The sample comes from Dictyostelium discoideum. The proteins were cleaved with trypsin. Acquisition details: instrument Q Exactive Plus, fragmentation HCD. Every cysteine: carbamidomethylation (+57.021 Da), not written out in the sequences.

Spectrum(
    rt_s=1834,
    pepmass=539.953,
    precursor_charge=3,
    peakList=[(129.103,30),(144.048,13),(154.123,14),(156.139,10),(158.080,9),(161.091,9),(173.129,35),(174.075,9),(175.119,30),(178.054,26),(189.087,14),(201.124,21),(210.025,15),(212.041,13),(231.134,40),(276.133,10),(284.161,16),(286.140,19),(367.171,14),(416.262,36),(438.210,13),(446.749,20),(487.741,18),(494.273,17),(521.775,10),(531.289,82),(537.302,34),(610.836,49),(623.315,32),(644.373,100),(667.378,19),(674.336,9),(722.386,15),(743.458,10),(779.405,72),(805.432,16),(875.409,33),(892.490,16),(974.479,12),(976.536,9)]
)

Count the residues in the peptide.
Residues: 14.

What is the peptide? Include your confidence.
SLKDTESNVLDLQR (99%)

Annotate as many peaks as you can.
173.129 is a2 | 175.119 is y1 | 201.124 is b2 | 416.262 is y3 | 438.210 is b8²⁺ | 487.741 is b9²⁺ | 531.289 is y4 | 644.373 is y5 | 674.336 is b6 | 875.409 is b8 | 974.479 is b9